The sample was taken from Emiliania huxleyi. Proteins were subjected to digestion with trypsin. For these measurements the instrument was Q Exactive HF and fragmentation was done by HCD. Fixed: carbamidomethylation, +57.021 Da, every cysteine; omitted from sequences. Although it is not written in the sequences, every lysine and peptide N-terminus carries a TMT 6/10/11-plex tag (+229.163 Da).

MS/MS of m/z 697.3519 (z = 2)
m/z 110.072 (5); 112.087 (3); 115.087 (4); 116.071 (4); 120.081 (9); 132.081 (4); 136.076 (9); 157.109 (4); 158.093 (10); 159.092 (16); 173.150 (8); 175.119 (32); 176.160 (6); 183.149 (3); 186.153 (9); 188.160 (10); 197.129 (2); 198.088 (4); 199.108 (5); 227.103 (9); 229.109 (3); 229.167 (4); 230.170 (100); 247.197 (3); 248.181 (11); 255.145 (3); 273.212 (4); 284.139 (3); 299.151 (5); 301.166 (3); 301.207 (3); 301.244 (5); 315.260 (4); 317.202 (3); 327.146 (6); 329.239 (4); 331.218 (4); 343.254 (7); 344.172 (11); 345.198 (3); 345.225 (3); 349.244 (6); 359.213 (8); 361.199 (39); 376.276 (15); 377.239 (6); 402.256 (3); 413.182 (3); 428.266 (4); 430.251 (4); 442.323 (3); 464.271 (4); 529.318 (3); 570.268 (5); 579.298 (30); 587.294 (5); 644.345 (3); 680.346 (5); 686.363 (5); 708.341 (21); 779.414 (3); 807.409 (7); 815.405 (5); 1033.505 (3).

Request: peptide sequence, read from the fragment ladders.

Neutral mass 1392.689 Da (precursor m/z 697.3519, 2+).

y series read C-terminus first; origin at water plus a proton (19.018):
y1 175.119: +156.101 = R
y2 361.199: +186.080 = W
y4 587.294: +226.095 = tentatively E + P, order unknown
y5 686.363: +99.069 = V
y6 815.405: +129.042 = E
From the last y ion up to MH+: 578.29 = tentatively W + Y, after taking off the terminal +229.16, order unknown

In the b series, reading runs from the N-terminus and begins at a proton (1.007):
b1 377.239: +376.232 = F with the terminal +229.16
b2 464.271: +87.032 = S
b3 579.298: +115.027 = D
b4 708.341: +129.043 = E
b5 807.409: +99.068 = V
b7 1033.505: +226.096 = tentatively E + P, order unknown
MH+ - H2O - last b ion: 342.18 = tentatively R + W, order unknown

These singly charged ions give only part of the sequence: FSDEV<226.096>WR.

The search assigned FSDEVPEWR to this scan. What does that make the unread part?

PE weighs 226.095, for the gap of 226.096.
Total: 1392.688 Da calculated, 1392.689 Da from the precursor.

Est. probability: 99%
Fragment assignments: imm(R-NH3) 112.087, imm(F) 120.081, y1-H2O 157.109, y1-NH3 158.093, imm(W) 159.092, y1 175.119, tag ion 230.170, y2-NH3 344.172, a1 349.244, y2 361.199, b1 377.239, internal PEW 413.182, b2 464.271, y4-NH3 570.268, b3 579.298, y4 587.294, a4 680.346, y5 686.363, b4 708.341, a5 779.414, b5 807.409, y6 815.405, b7 1033.505